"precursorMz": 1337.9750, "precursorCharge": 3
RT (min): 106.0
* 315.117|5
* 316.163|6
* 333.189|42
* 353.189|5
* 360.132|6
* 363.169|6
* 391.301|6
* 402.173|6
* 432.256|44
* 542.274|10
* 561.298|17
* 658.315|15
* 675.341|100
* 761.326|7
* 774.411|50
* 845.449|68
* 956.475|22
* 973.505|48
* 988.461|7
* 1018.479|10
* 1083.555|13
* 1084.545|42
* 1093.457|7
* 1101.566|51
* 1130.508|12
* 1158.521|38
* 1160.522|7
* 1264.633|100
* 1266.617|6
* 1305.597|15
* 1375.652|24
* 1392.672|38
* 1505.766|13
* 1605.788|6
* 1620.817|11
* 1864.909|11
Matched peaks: y3-NH3 (316.163), y3 (333.189), NMN internal (360.132), FSQ internal (363.169), y4 (432.256), y5 (561.298), y6-NH3 (658.315), y6 (675.341), y7 (774.411), y8 (845.449), y9-NH3 (956.475), y9 (973.505), y10-H2O (1083.555), y10-NH3 (1084.545), y10 (1101.566), b10 (1158.521), y11 (1264.633), b11 (1305.597), y12-NH3 (1375.652), y12 (1392.672), y13 (1505.766), y16 (1864.909)
Proposed peptide: VIGDNMNREEFSQLMGNVLNMNLQYQQAVNEVTGR
Confidence: 90%
Molecular formula: C168H271N51O57S3; Intensity explained: 88%; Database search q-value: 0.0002; Protein match: Polyhydroxyalkanoic acid synthase, PhaR subunit (phaR, A0A0B6AHX9); Protein positions: 27-61; Protein's organism: Priestia megaterium; Measured neutral mass: 4010.903 Da; Stretches of unproven order: V1-E10, S12-L19, N20-N22, T33-R35

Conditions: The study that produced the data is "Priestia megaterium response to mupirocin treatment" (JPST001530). The material is from Priestia megaterium NBRC 15308 = ATCC 14581. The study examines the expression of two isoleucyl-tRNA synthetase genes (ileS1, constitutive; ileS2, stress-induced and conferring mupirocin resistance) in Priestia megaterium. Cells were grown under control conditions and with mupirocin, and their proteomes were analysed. Sample conditions: strain: NBRC 15308 (ATCC 14581). Digested with trypsin. Acquisition was done on Q Exactive.